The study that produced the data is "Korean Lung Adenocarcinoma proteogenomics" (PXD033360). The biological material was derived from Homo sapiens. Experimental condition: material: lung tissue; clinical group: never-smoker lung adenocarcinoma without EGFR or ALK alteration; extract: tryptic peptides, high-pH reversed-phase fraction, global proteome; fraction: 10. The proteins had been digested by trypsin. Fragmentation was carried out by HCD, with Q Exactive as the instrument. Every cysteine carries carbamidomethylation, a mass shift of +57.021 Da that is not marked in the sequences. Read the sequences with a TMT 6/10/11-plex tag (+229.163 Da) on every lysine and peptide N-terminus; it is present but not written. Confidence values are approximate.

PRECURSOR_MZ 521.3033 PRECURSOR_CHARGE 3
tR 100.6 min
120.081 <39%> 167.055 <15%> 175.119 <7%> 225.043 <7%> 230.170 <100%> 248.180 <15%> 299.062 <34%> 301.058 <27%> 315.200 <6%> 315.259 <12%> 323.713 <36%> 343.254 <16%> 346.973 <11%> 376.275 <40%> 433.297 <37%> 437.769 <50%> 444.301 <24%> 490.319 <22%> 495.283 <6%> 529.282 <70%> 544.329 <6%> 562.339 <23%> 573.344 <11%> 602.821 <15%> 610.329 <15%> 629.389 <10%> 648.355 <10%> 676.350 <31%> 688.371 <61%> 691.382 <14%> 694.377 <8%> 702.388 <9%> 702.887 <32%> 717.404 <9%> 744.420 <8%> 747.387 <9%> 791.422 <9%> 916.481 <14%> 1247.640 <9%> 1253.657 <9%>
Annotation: 376.275 -> y1, 490.319 -> y2, 323.713 -> y3++, 437.769 -> y5++, 495.283 -> y6++, 444.301 -> b2, 573.344 -> b3, 688.371 -> b4, 916.481 -> b6, 629.389 -> y3-NH3, 315.200 -> y3-NH3++, 744.420 -> y4-NH3, 230.170 -> tag ion
Likeliest peptide: TLEDLDRNK (confidence 70%); LTEDLDRNK (confidence 25%)
The peaks leave doubt about the order of one residue pair.
Observed mass: 1560.888 Da